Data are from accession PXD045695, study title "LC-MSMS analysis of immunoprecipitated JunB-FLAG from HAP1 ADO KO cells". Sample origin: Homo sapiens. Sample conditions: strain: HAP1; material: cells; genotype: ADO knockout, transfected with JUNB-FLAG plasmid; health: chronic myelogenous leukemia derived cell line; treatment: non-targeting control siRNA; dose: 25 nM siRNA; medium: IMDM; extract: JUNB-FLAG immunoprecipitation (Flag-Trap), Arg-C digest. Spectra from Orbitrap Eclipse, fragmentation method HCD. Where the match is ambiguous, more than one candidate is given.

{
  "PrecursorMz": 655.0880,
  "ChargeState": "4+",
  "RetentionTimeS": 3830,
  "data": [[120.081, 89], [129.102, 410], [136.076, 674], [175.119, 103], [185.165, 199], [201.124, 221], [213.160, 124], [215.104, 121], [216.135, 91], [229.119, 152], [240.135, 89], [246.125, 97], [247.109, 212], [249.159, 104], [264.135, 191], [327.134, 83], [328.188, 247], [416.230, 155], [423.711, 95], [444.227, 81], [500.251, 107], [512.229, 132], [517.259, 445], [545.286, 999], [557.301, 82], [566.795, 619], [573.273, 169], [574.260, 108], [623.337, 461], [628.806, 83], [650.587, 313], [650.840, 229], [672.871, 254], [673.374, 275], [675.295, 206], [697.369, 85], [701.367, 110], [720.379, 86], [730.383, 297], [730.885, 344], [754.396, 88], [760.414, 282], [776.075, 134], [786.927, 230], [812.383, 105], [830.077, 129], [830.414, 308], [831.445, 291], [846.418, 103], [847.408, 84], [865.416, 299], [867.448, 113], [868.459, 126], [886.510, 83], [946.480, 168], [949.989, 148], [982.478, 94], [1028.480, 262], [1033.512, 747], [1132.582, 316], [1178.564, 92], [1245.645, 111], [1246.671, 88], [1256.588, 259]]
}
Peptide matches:
- QYGLEKYYLDVLVSDASKPSWR: confident
Mods: none | Formula: C121H181N29O36 | Calculated monoisotopic mass: 2616.3224 Da | Precursor error: +0.2 ppm | Explained intensity: 76% | Backbone bonds with an ion: 14 of 21 | Residues the ladder does not order: Q1-Y2, G3-K6, S17-K18, P19-W21
Fragment annotation: y1 +R = 175.119 | y4 +PSW = 545.286 | y6 +SK = 760.414 | y7 +A = 831.445 | y7^2 = 416.230 | y8 +D = 946.480 | y9 +S = 1033.512 | y9^2 = 517.259 | y10 +V = 1132.582 | y10^2 = 566.795 | y11^2 +L = 623.337 | y12^2 +V = 672.871 | y13^2 +D = 730.383 | y14^2 +L = 786.927 | y15^2 +Y = 868.459 | y16^2 +Y = 949.989 | y20^3 = 776.075 | y5-18^2 = 328.188 | b4-18 = 444.227 | b5-18 = 573.273 | b5-17 = 574.260 | b6-18 = 701.367 | b7-17 = 865.416 | b8-17 = 1028.480 | b10-17 = 1256.588 | a2 = 264.135 | p-18^4 = 650.587 | p-17^4 = 650.840 | internal VL-28 = 185.165 | internal LD-28 = 201.124 | internal VL = 213.160 | internal DV = 215.104 | internal SK = 216.135 | internal LD = 229.119 | internal YY = 327.134 | imm. Y = 136.076 | y12^2 iso1 = 673.374 | y13^2 iso1 = 730.885